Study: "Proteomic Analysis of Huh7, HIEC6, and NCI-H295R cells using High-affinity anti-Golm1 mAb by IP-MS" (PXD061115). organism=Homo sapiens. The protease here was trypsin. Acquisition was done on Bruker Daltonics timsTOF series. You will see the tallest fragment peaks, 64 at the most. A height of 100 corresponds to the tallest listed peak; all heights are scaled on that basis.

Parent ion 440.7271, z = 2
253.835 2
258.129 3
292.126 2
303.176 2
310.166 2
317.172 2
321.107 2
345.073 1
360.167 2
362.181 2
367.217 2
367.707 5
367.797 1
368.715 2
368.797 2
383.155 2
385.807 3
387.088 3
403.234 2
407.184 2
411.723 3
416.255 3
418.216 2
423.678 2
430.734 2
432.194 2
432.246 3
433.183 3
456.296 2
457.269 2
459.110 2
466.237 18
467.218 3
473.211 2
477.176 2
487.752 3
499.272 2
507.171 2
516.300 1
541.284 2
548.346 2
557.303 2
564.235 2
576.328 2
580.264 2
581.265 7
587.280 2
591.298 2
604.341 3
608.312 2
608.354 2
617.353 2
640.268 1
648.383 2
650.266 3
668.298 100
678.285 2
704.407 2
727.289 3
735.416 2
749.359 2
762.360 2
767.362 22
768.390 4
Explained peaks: 292.13 int YQ, 303.18 y2, 466.24 y3, 564.24 y4-17, 581.27 y4, 668.30 y5, 749.36 y6-18, 767.36 y6
Shortlist:
1) IVSDYQR	very strong
Modifications: none
Elemental formula: C38H61N11O13
Mass error: -6.1 ppm
Intensity explained: 55%
Backbone bonds with an ion: 5 of 6
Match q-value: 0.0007
From protein: Carboxypeptidase A4 (CPA4, Q9UI42)
Location: 198-204
Species: Homo sapiens
Observed mass: 879.440 Da